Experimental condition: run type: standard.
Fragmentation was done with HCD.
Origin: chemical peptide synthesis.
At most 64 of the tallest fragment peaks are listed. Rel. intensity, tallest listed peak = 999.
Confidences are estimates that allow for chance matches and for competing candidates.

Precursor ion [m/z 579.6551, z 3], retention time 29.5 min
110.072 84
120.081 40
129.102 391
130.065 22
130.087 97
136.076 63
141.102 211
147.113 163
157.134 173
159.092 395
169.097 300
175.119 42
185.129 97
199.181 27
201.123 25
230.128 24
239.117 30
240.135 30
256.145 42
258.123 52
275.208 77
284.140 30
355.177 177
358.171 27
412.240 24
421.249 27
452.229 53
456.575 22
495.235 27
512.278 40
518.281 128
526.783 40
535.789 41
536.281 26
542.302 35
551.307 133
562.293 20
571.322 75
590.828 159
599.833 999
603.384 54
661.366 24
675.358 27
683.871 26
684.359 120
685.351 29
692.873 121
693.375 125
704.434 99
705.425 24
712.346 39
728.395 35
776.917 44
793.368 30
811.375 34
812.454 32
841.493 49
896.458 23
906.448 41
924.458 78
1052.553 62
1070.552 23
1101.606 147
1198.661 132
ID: LAPAWPPYHTGGTIKK (near certain)
Theoretical neutral mass: 1735.9410 Da; Explained intensity: 85%; Backbone bonds with an ion: 10 of 15; Precursor neutral mass: 1735.943 Da; Order not fixed by the main ion series: L1-A2, P7-Y8, G11-I14
Marked peaks:
110.072	Imm-H
129.102	y1-H2O
130.087	y1-NH3
136.076	Imm-Y
141.102	internal-AP-CO
147.113	y1
157.134	a2
159.092	Imm-W
169.097	internal-AP
185.129	b2
230.128	internal-AW-CO
240.135	internal-APA
256.145	internal-WP-CO
258.123	internal-AW
275.208	y2
284.140	internal-WP
355.177	internal-PAW
412.240	y8-H2O++
421.249	y8++
452.229	internal-PAWP
495.235	internal-PPYH
518.281	y14+++
542.302	y10-H2O++
551.307	y10++
590.828	y11-H2O++
599.833	y11++
603.384	y6
683.871	y12-H2O++
684.359	y12-NH3++
692.873	y12++
693.375	y12++ M+1
704.434	y7
712.346	internal-PAWPPY
728.395	y13++
776.917	y14++
841.493	y8
1101.606	y10
1198.661	y11